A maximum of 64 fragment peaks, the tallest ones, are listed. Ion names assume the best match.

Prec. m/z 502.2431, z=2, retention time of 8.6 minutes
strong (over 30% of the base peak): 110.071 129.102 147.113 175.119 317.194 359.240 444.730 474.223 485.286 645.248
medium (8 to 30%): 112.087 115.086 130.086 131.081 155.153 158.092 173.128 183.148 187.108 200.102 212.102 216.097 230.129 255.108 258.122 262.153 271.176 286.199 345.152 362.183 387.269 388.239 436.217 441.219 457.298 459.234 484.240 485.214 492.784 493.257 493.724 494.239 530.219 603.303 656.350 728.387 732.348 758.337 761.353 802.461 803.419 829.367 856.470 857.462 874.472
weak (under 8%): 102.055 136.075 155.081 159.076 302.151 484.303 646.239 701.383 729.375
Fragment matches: 444.730 [y7^2+], 175.119 [y1], 645.248 [b5], 359.240 [y3], 493.724 [precursor-17^2+], 732.348 [y6], 829.367 [b7], 758.337 [b6], 158.092 [y1-17], 436.217 [y7-17^2+], 112.087 [Imm-R-17], 255.108 [b2-17], 530.219 [b4], 603.303 [y5], 102.055 [Imm-E]
Rank 1: DREEDLAR (near certain, 99%)
Modified residues: none
Matched intensity: 38%
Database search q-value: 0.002
From protein: Squalene/phytoene synthase (Amuc_0365, B2UMZ8)
Taxon: Akkermansia muciniphila
Precursor neutral mass: 1002.472 Da
Stretches of unproven order: none

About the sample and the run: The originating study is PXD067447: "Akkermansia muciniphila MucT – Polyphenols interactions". The specimen is from Akkermansia muciniphila ATCC BAA-835. Sample details: strain: MucT (ATCC BAA-835); material: cells; medium: basal medium; treatment: vehicle control; time: 12 h. The proteins underwent trypsin digestion. Recorded with HCD fragmentation (instrument: Orbitrap Exploris 480).